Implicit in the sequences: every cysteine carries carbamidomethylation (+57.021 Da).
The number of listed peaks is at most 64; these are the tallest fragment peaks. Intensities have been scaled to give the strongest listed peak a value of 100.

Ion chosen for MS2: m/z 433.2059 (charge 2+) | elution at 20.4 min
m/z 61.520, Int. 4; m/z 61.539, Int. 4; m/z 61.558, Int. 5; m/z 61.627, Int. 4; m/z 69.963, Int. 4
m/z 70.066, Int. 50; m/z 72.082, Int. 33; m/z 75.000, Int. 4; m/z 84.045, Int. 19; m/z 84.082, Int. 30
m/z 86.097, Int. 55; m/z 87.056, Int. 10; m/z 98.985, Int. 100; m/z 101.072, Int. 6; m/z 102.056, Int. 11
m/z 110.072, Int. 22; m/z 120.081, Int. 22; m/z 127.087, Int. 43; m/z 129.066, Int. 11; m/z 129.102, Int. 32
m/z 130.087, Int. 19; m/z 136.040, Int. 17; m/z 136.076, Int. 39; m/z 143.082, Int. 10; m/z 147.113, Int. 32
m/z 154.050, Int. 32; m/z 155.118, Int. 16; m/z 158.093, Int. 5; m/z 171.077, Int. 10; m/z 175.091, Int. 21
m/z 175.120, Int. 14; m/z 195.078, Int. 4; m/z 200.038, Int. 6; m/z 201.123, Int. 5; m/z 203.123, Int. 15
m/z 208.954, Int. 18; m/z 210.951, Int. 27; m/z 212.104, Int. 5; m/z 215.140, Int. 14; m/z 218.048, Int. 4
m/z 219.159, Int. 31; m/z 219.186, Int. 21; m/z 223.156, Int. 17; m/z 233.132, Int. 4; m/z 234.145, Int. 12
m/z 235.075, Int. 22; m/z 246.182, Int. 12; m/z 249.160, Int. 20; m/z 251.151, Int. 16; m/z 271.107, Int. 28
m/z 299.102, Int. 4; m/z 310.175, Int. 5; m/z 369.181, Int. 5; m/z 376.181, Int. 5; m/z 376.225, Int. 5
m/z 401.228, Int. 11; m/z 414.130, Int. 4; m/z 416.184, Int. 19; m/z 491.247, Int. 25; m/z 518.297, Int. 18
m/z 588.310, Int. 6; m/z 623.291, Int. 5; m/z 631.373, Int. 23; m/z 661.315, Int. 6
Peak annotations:
  147.113 y1 +K
  234.145 y2 +S
  376.225 y4 +AA
  491.247 y5 +D
  376.181 y7^2 +PY
  212.104 b2 +NP
  129.102 y1-H2O
  130.087 y1-NH3
  195.078 b2-NH3
  87.056 a1
  70.066 imm(P)
  84.082 imm(K-NH3)
  136.076 imm(Y)
Likeliest peptide: NPYDAASK (confidence 0.90)
Formula: C37H56N10O14; Error: -0.6 ppm; Explained intensity: 24%; Source protein: Bent, isoform F (bt, D1YSG0); Species: Drosophila melanogaster

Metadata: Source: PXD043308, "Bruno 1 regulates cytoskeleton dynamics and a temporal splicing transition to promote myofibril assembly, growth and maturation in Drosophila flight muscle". Species sampled: Drosophila melanogaster. Recorded for this sample: material: flight muscle. Digested with trypsin. Data were collected with HCD fragmentation on Q Exactive HF.